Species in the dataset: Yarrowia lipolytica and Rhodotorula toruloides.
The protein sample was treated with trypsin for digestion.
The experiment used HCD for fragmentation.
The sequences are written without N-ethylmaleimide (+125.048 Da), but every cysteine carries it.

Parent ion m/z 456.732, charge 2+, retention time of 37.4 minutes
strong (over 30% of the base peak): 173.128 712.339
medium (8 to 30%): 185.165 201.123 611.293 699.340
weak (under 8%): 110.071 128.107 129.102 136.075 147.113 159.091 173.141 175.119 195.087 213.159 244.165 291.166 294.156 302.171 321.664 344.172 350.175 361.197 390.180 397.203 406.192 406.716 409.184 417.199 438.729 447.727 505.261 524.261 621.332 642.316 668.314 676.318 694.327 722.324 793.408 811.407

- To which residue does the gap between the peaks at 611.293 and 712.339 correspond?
  The gap is 101.046, which matches threonine (T), residue mass 101.048.

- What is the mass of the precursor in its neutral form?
  The calculation (m/z − 1.00728) × 2 returns 911.449 Da.

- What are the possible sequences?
  TVTSYWR
Confidence in the match: confident, 99%

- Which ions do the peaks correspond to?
  136.075 (imm. Y), 159.091 (imm. W), 173.128 (a(2)), 175.119 (y(1)), 201.123 (b(2)), 302.171 (b(3)), 344.172 (y(2)-NH3), 361.197 (y(2)), 397.203 (y(6)-H2O++), 447.727 (precursor-H2O++), 524.261 (y(3)), 611.293 (y(4)), 694.327 (y(5)-H2O), 712.339 (y(5)), 811.407 (y(6))

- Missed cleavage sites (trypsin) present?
  No.

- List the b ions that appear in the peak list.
  b2 and b3.

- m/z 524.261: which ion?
  Assignment for m/z 524.261: y(3), i.e. the last 3 residues (YWR), charge 1+.

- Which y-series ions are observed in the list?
  y1, y2, y3, y4, y5 and y6.